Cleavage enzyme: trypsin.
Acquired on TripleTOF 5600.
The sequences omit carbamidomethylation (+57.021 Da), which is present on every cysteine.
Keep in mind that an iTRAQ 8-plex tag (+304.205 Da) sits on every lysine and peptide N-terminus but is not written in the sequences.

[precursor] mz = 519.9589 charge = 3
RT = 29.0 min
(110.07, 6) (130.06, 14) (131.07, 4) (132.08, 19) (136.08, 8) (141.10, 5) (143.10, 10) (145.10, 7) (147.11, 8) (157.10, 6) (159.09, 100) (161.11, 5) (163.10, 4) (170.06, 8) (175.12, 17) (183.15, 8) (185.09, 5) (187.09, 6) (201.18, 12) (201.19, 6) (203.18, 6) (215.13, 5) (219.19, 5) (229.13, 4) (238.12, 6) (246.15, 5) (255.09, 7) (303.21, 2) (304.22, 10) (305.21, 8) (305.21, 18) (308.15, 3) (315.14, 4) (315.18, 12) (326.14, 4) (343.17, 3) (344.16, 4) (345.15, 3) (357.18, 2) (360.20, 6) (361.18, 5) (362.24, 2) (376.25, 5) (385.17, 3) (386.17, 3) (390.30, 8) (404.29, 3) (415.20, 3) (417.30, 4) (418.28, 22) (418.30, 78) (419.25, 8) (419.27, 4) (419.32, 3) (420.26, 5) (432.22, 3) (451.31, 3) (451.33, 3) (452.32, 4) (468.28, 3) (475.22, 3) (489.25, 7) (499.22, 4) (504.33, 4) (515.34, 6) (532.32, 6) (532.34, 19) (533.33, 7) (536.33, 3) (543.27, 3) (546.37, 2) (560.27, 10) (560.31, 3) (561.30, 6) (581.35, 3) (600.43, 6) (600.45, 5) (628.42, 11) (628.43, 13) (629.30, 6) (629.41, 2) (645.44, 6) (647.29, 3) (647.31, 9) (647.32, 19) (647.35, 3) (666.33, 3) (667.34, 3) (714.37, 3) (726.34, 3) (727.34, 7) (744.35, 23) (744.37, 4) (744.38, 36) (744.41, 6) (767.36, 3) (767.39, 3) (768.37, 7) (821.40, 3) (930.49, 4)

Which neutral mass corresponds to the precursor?
Taking the proton mass 1.00728 off the m/z and then multiplying by 3 gives 1556.855 Da.

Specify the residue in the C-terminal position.
R, that is, arginine.

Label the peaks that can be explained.
y1 +R 175.12
y2 +A 246.15
y3 +N 360.20
y5 +AE 560.27
y6 +S 647.31
y7 +P 744.37
b1 +L 418.30
b2 +P 515.34
b3 +L 628.43
y2-NH3 229.13
y3-NH3 343.17
y6-H2O 629.30
y7-H2O 726.34
y7-NH3 727.34
a1 390.30
a3 600.43
internal AENA 386.17
immonium W 159.09
whole tag 305.21

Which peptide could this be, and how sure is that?
LPLWPSAENAR
Certainty: 99%

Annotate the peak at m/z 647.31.
Peak at m/z 647.31, assigned y6: the last 6 residues (SAENAR), charge 1+.

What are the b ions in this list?
b1, b2 and b3.

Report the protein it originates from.
fructokinase (Ahy_A07g032155, A0A445C634), residues 235 to 245; the same sequence is also encoded elsewhere (other genes: 1).

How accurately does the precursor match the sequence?
Referenced to the computed m/z of 519.9612, the error is -4.4 ppm.